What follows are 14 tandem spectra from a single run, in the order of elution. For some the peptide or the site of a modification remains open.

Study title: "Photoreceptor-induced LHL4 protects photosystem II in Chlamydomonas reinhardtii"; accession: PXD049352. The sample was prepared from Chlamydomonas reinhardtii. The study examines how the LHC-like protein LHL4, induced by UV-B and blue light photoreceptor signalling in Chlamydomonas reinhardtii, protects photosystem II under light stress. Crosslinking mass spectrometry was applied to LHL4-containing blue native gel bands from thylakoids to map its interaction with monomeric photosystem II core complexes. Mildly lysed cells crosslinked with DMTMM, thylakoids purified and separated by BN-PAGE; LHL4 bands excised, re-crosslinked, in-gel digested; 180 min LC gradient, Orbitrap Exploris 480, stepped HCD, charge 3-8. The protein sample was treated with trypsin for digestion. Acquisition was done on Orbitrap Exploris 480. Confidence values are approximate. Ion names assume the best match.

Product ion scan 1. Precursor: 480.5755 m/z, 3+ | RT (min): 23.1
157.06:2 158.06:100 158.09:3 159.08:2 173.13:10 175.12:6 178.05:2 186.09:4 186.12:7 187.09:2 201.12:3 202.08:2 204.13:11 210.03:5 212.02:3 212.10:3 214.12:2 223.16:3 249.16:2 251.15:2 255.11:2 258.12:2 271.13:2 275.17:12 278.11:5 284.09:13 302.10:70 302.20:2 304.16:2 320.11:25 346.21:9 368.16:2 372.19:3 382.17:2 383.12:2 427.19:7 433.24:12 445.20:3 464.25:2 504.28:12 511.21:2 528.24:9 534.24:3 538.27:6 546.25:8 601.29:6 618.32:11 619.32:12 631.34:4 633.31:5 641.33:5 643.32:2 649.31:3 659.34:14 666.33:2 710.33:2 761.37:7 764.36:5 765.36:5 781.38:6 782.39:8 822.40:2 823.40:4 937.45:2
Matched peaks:
186.12  y2-H2O
204.13  y2
275.17  y3
346.21  y4
427.19  b4-H2O
433.24  y5
445.20  b4
504.28  y6
528.24  b5-H2O
546.25  b5
601.29  y7-NH3
618.32  y7
631.34  a6
641.33  b6-H2O
659.34  b6
764.36  y8-NH3
781.38  y8
822.40  b7
Peptide call: KSNN(deam)TIYNASAAGK [toss-up, 55%] or KSN(deam)NTIYNASAAGK [toss-up, 40%]
The doubt is over which residue is modified.

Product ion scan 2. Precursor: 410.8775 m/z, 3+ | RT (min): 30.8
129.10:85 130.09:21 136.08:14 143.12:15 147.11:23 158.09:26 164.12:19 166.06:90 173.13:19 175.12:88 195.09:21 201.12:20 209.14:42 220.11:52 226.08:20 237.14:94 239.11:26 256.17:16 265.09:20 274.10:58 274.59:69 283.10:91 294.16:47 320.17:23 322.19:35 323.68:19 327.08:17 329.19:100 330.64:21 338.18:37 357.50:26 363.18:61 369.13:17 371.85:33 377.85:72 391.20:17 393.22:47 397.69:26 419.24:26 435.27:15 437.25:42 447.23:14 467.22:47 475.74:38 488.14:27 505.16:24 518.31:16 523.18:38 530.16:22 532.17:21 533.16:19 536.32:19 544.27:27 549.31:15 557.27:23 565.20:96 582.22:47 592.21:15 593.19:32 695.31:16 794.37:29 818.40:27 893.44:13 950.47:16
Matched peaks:
158.09  y1-NH3
175.12  y1
209.14  a2
226.08  y4-NH3++
237.14  b2
283.10  y5-NH3++
320.17  b3-H2O
329.19  y3
338.18  b3
377.85  y10+++
397.69  y7++
419.24  b4-H2O
437.25  b4
447.23  y8++
518.31  b5-H2O
536.32  b5
557.27  y10-H2O++
565.20  y5-NH3
582.22  y5
695.31  y6
794.37  y7
893.44  y8
Peptide call: VHTVVINDPGR with an aluminium ion in place of three protons (+23.958 Da) (unlocalised) [very likely, 90%]

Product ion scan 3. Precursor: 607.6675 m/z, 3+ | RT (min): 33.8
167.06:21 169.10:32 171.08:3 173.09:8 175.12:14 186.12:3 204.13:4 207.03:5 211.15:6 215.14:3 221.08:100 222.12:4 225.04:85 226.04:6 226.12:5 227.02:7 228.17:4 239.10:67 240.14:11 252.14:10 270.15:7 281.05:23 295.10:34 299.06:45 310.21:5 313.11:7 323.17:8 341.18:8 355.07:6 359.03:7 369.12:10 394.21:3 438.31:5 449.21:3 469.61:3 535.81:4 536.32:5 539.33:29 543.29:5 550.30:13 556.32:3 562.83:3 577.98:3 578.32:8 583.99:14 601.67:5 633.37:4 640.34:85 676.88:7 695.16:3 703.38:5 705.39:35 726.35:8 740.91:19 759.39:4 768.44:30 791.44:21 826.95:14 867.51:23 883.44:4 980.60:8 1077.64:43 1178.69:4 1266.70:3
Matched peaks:
169.10  b2
173.09  internal-AT
175.12  y1
211.15  internal-PI
222.12  b3-H2O
228.17  internal-VK
240.14  b3
252.14  internal-PAT-H2O
270.15  internal-PAT
310.21  internal-PIV
323.17  b4-H2O
341.18  b4
394.21  b5-H2O
438.31  internal-PIVK
539.33  y9++
543.29  y4
583.99  y17+++
601.67  precursor-H2O+++
633.37  y11++
640.34  y5
676.88  y12++
705.39  y13++
726.35  b9-H2O
740.91  y14++
768.44  y6
791.44  y15++
826.95  y16++
867.51  y7
980.60  y8
1077.64  y9
1178.69  y10
Peptide call: APATAGSSTPIVKPKEE(-h2o)R [toss-up, 45%] or APATAGSSTPIVKPKE(-h2o)ER [toss-up, 45%]
The doubt is over which residue is modified.

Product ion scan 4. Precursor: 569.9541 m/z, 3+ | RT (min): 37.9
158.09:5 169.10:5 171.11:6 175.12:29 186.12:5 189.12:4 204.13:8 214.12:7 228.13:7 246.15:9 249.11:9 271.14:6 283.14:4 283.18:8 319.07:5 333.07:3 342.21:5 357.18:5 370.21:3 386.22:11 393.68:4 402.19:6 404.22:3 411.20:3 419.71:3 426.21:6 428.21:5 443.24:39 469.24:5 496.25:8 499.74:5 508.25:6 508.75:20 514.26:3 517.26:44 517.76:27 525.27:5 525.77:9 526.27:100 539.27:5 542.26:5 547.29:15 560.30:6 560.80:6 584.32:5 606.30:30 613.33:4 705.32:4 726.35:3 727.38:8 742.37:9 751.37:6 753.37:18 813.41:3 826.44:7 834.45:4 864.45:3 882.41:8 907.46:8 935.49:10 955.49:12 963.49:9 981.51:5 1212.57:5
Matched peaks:
158.09  y1-NH3
175.12  y1
186.12  a3
214.12  b3
370.21  internal-PK(cam)S
386.22  y3
426.21  y4-NH3
443.24  y4
469.24  b10-H2O++
514.26  internal-PK(cam)SSG
606.30  y5
613.33  internal-PK(cam)SSGV
727.38  b8
753.37  y6
826.44  b9
882.41  y7
955.49  b10
1212.57  y11
Peptide call: AAAPK(cam)SSGVEFYGPNR [likely, 65%]

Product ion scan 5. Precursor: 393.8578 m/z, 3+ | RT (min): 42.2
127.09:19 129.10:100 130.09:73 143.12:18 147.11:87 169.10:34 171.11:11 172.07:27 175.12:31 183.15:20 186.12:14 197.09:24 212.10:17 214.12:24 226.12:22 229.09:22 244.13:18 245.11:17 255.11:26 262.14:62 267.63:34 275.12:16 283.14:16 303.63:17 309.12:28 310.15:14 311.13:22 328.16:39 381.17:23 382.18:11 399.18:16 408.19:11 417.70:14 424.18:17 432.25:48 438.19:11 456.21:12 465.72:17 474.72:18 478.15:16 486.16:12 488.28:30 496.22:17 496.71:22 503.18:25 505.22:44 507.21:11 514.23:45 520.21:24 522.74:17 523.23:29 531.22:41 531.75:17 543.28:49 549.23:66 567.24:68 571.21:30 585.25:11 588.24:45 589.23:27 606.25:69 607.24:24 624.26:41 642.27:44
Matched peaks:
129.10  y1-H2O
130.09  y1-NH3
147.11  y1
186.12  a2
197.09  b2-NH3
212.10  internal-GGP
214.12  b2
229.09  internal-NGG
244.13  y2-H2O
245.11  y2-NH3
262.14  y2
310.15  b4-H2O
311.13  b4-NH3
328.16  b4
408.19  b5-NH3
417.70  y8-H2O++
432.25  y4
474.72  y10-H2O++
531.75  y11-H2O++
567.24  y5-H2O
585.25  y5
624.26  y6-H2O
642.27  y6
Peptide call: VNGGPLGEGLDK with an aluminium ion in place of three protons (+23.958 Da); the site is not settled [very likely, 90%]

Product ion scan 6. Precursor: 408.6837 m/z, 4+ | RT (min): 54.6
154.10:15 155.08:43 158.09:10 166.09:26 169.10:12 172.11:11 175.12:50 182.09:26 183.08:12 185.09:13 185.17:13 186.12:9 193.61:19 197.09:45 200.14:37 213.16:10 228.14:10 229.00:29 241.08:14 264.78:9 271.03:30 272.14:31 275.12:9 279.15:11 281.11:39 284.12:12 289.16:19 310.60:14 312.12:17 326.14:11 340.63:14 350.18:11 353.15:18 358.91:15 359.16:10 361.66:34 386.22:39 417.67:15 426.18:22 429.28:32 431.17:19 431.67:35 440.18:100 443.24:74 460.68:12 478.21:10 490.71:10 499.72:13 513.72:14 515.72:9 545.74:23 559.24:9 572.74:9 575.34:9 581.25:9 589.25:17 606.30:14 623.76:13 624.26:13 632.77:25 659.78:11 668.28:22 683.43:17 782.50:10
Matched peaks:
158.09  y1-NH3
172.11  a2
175.12  y1
182.09  b2-H2O
183.08  b2-NH3
193.61  y3++
272.14  y2-NH3
279.15  b3-H2O
289.16  y2
350.18  b4-H2O
358.91  y13++++
359.16  y13++++ iso1
386.22  y3
443.24  y4
460.68  y7++
545.74  y9++
589.25  y10++
606.30  y5
623.76  y11-H2O++
624.26  y11-H2O++ iso1
632.77  y11++
668.28  y12++
Peptide call: QAPASSGIEFYGPNR + a calcium ion in place of two protons (+37.947 Da) (site open) [very likely, 90%]

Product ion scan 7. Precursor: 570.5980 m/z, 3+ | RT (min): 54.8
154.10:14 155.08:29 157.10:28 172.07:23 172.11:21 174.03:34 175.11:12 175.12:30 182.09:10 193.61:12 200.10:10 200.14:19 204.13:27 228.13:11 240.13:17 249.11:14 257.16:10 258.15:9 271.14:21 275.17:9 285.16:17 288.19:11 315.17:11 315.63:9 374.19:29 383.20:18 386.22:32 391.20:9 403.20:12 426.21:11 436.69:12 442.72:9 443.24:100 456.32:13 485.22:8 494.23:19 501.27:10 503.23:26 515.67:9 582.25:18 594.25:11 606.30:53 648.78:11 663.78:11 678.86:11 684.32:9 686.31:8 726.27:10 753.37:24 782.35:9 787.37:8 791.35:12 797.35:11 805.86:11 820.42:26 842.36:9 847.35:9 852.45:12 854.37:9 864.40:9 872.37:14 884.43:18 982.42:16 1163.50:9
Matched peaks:
157.10  b2
257.16  y2-H2O
258.15  y2-NH3
271.14  b3
275.17  y2
436.69  y7++
582.25  y9++
594.25  y5-H2O
663.78  y10++
797.35  y13-NH3++
805.86  y13++
854.37  y7-H2O
872.37  y7
982.42  y8-H2O
1163.50  y9
Peptide call: VGNLYYQPYSPEQK, carrying an aluminium ion in place of three protons (+23.958 Da) at an undetermined site [very likely, 90%]

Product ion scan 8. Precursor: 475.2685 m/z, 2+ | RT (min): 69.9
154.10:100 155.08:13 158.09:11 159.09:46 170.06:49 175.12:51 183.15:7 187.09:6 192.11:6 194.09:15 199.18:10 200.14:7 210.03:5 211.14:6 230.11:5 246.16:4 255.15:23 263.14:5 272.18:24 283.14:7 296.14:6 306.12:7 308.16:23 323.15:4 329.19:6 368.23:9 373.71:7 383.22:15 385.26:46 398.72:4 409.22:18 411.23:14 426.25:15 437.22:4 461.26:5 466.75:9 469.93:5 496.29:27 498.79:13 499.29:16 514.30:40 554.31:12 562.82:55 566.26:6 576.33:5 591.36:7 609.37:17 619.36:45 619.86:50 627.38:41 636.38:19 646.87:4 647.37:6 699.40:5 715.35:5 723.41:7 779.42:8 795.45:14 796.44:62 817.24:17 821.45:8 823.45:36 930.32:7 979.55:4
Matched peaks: none made
Peptide call: unassigned

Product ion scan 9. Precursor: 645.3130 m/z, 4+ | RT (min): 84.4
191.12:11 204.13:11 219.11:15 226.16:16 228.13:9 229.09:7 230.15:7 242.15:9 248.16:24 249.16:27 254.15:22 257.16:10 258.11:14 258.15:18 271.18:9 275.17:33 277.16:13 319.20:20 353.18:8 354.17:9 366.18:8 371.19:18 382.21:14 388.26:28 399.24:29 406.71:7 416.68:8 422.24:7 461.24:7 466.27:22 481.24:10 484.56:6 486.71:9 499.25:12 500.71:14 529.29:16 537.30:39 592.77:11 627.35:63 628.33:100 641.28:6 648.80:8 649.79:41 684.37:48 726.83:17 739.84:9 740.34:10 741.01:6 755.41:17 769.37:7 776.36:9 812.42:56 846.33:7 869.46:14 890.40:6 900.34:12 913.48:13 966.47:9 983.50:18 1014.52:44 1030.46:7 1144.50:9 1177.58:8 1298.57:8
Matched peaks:
226.16  a3
230.15  y2-H2O
248.16  y2
254.15  b3
319.20  y3
366.18  internal-FAF
382.21  b4
466.27  y4
500.71  b9++
537.30  y5
592.77  b11++
641.28  b12-NH3++
649.79  b12++
684.37  y6
739.84  b14-H2O++
740.34  b14-H2O++ iso1
755.41  y7
846.33  b8-NH3
869.46  y8
966.47  y9-NH3
983.50  y9
1298.57  b12
Peptide call: GPVQNLDDHLANPTVNNAFAFATK with an aluminium ion in place of three protons (+23.958 Da); the site is not settled [very likely, 90%]

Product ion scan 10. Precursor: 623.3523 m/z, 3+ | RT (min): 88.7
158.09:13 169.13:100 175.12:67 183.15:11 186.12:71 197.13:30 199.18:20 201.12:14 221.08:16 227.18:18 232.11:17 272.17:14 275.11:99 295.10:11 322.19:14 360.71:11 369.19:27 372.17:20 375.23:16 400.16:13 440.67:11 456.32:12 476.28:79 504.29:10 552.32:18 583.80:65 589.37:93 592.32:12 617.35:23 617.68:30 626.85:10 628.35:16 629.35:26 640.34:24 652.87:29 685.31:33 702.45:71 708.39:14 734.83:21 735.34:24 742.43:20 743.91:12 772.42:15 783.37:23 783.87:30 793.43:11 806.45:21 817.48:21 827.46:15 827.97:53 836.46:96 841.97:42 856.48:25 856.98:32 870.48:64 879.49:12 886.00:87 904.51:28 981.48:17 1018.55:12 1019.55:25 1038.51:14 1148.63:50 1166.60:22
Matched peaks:
158.09  y1-NH3
175.12  y1
360.71  b7++
375.23  y3
476.28  y4
583.80  b11++
589.37  y5
617.35  precursor-H2O+++
617.68  precursor-NH3+++
640.34  b12++
652.87  y11++
702.45  y6
708.39  y12++
806.45  y14++
904.51  y8
1148.63  y10
1166.60  b11
Peptide call: AGKPVE(-h2o)RPFSDILTSIR [very likely, 90%]
Formula: C84H138N24O24
Calculated monoisotopic mass: 1867.0316 Da
Intensity explained: 33%

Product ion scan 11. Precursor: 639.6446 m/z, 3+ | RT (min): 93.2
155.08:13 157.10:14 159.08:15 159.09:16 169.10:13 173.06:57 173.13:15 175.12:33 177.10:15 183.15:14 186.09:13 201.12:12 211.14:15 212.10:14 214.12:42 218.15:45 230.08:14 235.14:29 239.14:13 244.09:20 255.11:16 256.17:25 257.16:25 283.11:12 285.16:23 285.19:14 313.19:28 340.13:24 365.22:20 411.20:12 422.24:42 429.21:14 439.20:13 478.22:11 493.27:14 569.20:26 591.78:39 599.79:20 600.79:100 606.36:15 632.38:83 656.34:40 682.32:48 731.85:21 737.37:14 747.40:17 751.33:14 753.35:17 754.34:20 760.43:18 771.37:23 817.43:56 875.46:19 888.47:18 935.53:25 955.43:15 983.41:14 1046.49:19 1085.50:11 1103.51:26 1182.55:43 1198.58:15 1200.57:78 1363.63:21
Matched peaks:
173.06  b2
186.09  internal-AGG
201.12  y2-NH3
212.10  internal-PGG
214.12  internal-GGV
218.15  y2
244.09  b3
256.17  internal-GVV
283.11  b4-H2O
285.16  internal-AGGV
313.19  internal-GGVV
340.13  b5-H2O
365.22  y3
422.24  y4
439.20  b6-H2O
599.79  y12++
632.38  y6
1198.58  y12
Peptide call: GDAGGVVYPGGAFDPLGFAK + a sodium ion in place of a proton (+21.982 Da) (site open) [toss-up, 40%]

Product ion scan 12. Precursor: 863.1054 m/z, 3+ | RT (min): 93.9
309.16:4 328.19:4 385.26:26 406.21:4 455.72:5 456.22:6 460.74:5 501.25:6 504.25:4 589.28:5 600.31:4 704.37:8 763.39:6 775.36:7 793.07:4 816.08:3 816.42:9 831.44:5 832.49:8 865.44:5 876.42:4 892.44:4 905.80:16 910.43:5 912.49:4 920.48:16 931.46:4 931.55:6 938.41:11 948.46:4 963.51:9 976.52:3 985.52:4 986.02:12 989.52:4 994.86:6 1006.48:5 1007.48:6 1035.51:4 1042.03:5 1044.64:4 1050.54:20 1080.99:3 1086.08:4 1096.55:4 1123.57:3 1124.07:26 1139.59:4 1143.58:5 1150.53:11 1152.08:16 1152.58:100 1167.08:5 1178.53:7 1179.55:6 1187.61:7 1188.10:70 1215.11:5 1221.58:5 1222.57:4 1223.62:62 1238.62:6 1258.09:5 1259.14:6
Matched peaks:
831.44  y7
912.49  y8-H2O
976.52  y17-H2O++
985.52  y17++
1035.51  b20-H2O++
1123.57  y19++
1139.59  y10-NH3
1143.58  y20-NH3++
1152.08  y20++
1152.58  b12-NH3
1187.61  y21++
Peptide call: AAAAGFEKGID(-h2o)RFDEPVLSMRPLD [long shot, 20%] or AAAAGFEKGIDRFDE(-h2o)PVLSMRPLD [long shot, 5%] or AAAAGFEKGIDRFD(-h2o)EPVLSMRPLD [long shot, 5%]
The doubt is over which residue is modified.

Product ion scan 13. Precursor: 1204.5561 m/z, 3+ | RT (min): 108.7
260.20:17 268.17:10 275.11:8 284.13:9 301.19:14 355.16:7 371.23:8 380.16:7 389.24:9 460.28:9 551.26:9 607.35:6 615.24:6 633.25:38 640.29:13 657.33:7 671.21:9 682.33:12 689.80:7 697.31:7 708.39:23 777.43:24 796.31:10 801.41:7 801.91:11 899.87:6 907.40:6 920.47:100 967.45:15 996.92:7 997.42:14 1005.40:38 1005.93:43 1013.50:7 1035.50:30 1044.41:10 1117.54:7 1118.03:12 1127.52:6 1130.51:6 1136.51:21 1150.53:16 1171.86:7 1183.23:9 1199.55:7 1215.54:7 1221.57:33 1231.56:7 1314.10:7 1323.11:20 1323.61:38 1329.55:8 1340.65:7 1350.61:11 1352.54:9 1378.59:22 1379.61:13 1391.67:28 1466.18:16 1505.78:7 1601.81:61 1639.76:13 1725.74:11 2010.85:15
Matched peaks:
260.20  y2
268.17  internal-PLG
284.13  internal-PGE
355.16  internal-PAGE
371.23  y3-H2O
389.24  y3
460.28  y4
607.35  y5
633.25  internal-PGESFD
708.39  y6
801.41  y15++
801.91  y15++ iso1
920.47  y8
967.45  y18-NH3++
1005.40  b11
1035.50  y9
1117.54  y21++
1118.03  y21++ iso1
1150.53  y10
1215.54  b13
1221.57  y11
1350.61  a14
1378.59  b14
1391.67  y13
1601.81  y15
2010.85  b20
Peptide call: VNGGPAGEGLDPLYPGESFDPLGLADDPDTFAELK and a potassium ion in place of a proton (+37.956 Da), position not fixed by the fragments [toss-up, 40%]

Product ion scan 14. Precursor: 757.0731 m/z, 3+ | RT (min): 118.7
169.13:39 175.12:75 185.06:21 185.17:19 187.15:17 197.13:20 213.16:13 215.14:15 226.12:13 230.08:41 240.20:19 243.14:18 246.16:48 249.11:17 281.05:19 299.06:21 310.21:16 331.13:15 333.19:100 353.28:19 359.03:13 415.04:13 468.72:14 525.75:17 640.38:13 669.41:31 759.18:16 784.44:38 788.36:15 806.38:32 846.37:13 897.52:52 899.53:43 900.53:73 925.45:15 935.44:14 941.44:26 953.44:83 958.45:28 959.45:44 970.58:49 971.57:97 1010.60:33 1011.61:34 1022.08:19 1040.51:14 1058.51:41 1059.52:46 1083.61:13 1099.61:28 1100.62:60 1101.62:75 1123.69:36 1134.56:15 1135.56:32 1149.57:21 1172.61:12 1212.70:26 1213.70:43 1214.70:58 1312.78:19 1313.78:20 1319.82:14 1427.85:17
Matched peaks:
175.12  y1
230.08  b2
246.16  y2
331.13  b3
333.19  y3
899.53  y8
958.45  b9
970.58  y9
1099.61  y10
1212.70  y11
Peptide call: DNTGDVDKLVLEAE(-h2o)TILKSAR [toss-up, 60%] or DNTGDVDKLVLEAET(-h2o)ILKSAR [long shot, 20%]
The doubt is over which residue is modified.